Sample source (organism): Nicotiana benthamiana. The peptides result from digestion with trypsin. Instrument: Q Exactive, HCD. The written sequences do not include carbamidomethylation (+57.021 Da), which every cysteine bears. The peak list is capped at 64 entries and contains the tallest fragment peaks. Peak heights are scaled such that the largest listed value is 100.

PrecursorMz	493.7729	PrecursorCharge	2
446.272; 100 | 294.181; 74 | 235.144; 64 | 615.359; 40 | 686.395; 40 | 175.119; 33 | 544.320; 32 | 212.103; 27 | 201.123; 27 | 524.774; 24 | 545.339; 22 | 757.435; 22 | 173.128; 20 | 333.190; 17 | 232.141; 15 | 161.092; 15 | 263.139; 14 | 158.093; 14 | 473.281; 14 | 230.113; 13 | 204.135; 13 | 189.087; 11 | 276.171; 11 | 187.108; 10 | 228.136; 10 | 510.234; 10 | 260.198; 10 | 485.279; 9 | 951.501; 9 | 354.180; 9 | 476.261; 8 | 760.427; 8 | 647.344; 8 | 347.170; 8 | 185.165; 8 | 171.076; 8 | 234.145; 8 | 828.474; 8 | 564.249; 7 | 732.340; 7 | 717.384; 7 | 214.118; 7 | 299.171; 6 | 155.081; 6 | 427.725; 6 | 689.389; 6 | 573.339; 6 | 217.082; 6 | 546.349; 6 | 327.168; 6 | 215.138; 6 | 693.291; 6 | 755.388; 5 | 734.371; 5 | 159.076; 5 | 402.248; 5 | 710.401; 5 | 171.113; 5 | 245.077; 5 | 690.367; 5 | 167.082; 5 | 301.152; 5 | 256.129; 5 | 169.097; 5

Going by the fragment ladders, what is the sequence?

Precursor m/z 493.7729 at 2+ works out to 985.531 Da neutral mass.

Reading from the C-terminal end, the y series starts at water plus a proton (19.018):
y1 175.119: +156.101 = R
y3 402.248: +227.129 = possibly A + R, or L/I + N, or Q + V (order not shown)
y4 473.281: +71.033 = A
y5 544.320: +71.039 = A
y6 615.359: +71.039 = A
y7 686.395: +71.036 = A
y8 757.435: +71.040 = A
y9 828.474: +71.039 = A
Gap from the last y ion to MH+: 158.06 = possibly A + S, or G + T (order not shown)

Reading from the N-terminal end, the b series starts at a proton (1.007):
b2 159.076: +158.069 = possibly A + S, or G + T (order not shown)
b3 230.113: +71.037 = A
b4 301.152: +71.039 = A

Putting the steps together: [158.069 Da]AAAAAA[227.129 Da]R. This is not a full sequence.

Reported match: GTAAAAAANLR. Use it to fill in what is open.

158.069 = GT (calculated 158.069)
227.129 = NL (calculated 227.127)
Whole peptide: calculated 985.530 Da, measured 985.531.

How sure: 99%
Assigned peaks:
mz,ion
158.093,y_1-NH3+
159.076,b_2+
175.119,y_1+
212.103,b_3-H2O+
214.118,internal AAA
230.113,b_3+
299.171,internal ANL
301.152,b_4+
354.180,b_5-H2O+
402.248,y_3+
473.281,y_4+
544.320,y_5+
615.359,y_6+
686.395,y_7+
757.435,y_8+
828.474,y_9+